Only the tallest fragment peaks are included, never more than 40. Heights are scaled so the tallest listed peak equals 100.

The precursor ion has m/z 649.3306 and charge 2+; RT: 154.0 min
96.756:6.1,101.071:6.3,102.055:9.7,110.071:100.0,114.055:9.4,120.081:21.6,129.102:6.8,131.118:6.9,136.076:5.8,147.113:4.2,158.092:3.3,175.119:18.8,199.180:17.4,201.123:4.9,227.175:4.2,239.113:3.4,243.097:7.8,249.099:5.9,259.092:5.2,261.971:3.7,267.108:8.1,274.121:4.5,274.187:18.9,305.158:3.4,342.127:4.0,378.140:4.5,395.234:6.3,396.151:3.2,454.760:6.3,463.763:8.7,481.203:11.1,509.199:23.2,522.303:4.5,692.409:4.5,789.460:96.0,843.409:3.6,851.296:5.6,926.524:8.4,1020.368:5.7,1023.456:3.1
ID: (ac)-AEEHPAVTVFR
Confidence: 0.99
PTMs: acetylation on the N-terminus | Formula: C58H88N16O18 | Mass error: +0.3 ppm | Matched intensity: 78% | Backbone bonds with an ion: 7 of 10 | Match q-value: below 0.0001 | Observed mass: 1296.647 Da
Assignments: 102.055 -> Imm-E, 110.071 -> Imm-H, 114.055 -> b1, 120.081 -> Imm-F, 158.092 -> y1-NH3, 175.119 -> y1, 201.123 -> internal-VT, 239.113 -> internal-EH-CO, 243.097 -> b2, 249.099 -> internal-EH-H2O, 259.092 -> internal-EE, 267.108 -> internal-EH, 305.158 -> y2-NH3, 378.140 -> internal-EEH-H2O, 395.234 -> y7^2, 396.151 -> internal-EEH, 454.760 -> y8-H2O^2, 463.763 -> y8^2, 481.203 -> a4, 509.199 -> b4, 522.303 -> y4, 692.409 -> y6, 789.460 -> y7, 926.524 -> y8

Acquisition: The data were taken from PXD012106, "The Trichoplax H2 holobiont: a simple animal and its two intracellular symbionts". Sample origin: Trichoplax sp. H2. The sample: material: whole animals. Peptides were produced with trypsin as the protease. The measurements used Q Exactive as the mass spectrometer and HCD for fragmentation.